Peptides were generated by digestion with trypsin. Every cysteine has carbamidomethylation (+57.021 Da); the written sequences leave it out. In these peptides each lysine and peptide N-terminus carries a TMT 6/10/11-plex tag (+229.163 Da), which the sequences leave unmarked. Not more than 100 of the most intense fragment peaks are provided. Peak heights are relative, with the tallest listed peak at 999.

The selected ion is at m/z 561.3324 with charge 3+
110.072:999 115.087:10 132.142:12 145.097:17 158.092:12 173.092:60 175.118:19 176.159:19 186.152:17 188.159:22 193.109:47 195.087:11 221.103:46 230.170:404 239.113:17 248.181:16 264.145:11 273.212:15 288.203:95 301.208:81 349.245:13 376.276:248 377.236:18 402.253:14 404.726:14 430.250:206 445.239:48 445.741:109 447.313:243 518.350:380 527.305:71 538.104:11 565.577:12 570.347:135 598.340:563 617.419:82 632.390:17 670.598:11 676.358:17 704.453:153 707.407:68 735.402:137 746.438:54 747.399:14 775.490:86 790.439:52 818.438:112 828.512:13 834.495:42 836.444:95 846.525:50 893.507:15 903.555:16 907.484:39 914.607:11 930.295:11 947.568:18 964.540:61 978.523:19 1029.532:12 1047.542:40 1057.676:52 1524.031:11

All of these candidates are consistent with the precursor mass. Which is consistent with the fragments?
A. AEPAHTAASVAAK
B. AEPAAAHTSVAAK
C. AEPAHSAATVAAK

The answer is A. Matching b and y ions: 16 for A, 10 for B and 10 for C.

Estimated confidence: 90%
What each peak is:
| m/z | ion |
|---|---|
| 110.072 | imm(H) |
| 145.097 | internal-TA-CO |
| 173.092 | internal-TA |
| 221.103 | internal-HT-H2O |
| 230.170 | cleaved tag |
| 239.113 | internal-HT |
| 273.212 | a1 |
| 301.208 | b1 |
| 376.276 | y1 |
| 402.253 | a2 |
| 430.250 | b2 |
| 445.239 | b7-H2O 2+ |
| 447.313 | y2 |
| 518.350 | y3 |
| 527.305 | b3 |
| 570.347 | a4 |
| 598.340 | b4 |
| 617.419 | y4 |
| 704.453 | y5 |
| 707.407 | a5 |
| 735.402 | b5 |
| 775.490 | y6 |
| 818.438 | b6-H2O |
| 828.512 | y7-H2O |
| 836.444 | b6 |
| 846.525 | y7 |
| 907.484 | b7 |
| 947.568 | y8 |
| 978.523 | b8 |
| 1047.542 | b9-H2O |